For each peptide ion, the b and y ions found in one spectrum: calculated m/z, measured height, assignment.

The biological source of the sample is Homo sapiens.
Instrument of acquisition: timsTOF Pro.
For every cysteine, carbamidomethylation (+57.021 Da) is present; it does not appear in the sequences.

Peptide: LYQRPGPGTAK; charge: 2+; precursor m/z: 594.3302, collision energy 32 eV
* 561.314=73.1 "b4"
* 627.346=61.5 "y7"
* 715.389=87.2 "b6"
* 783.447=73.1 "y8"
* 869.463=100.0 "b8"
* 911.506=83.3 "y9"
* 970.510=50.0 "b9"
* 1041.548=41.0 "b10"
* 1074.569=80.8 "y10"

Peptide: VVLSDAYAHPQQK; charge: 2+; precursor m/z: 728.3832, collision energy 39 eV
* 399.260=73.4 "b4"
* 500.283=100.0 "y4"
* 637.342=68.8 "y5"
* 708.379=52.3 "y6"
* 871.442=56.9 "y7"
* 1057.506=56.9 "y9"
* 1144.538=50.4 "y10"
* 1257.622=30.3 "y11"

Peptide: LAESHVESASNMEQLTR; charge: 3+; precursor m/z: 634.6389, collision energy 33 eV
* 276.167=50.3 "y2"
* 319.169=43.3 "b6 2+"
* 389.251=68.8 "y3"
* 506.241=44.0 "b10 2+"
* 517.309=100.0 "y4"
* 538.262=34.7 "b5"
* 563.262=46.1 "b11 2+"
* 637.330=63.8 "b6"
* 646.352=79.4 "y5"
* 751.357=40.4 "y13 2+"
* 766.373=32.6 "b7"
* 777.392=70.2 "y6"
* 853.405=27.7 "b8"
* 864.399=39.0 "b16 2+"
* 891.435=54.6 "y7"
* 924.442=42.6 "b9"
* 978.467=46.1 "y8"
* 1136.536=15.6 "y10"
* 1256.558=55.3 "b12"
* 1265.579=51.1 "y11"
* 1385.600=33.3 "b13"

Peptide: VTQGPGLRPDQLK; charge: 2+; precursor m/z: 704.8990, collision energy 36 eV
* 388.255=67.8 "y3"
* 756.436=65.2 "y6"
* 809.463=72.2 "b8"
* 926.542=33.9 "y8"
* 1023.595=40.0 "y9"
* 1080.616=100.0 "y10"
* 1208.675=58.3 "y11"

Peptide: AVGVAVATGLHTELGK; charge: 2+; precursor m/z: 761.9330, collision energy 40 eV
* 228.134=36.5 "b3"
* 317.218=54.5 "y3"
* 327.203=35.5 "b4"
* 398.240=82.5 "b5"
* 497.308=73.0 "b6"
* 547.309=51.7 "y5"
* 568.345=88.1 "b7"
* 684.367=45.5 "y6"
* 726.414=26.5 "b9"
* 797.452=50.7 "y7"
* 854.473=63.5 "y8"
* 955.521=77.7 "y9"
* 976.557=34.1 "b11"
* 1026.558=100.0 "y10"
* 1125.626=23.7 "y11"
* 1196.663=64.5 "y12"
* 1206.648=27.0 "b13"
* 1295.732=33.6 "y13"
* 1352.753=33.6 "y14"

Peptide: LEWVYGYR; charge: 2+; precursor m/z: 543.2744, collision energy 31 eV
* 429.213=38.7 "b3"
* 528.282=68.0 "b4"
* 558.267=100.0 "y4"
* 657.336=32.0 "y5"
* 843.415=53.3 "y6"
* 972.457=40.7 "y7"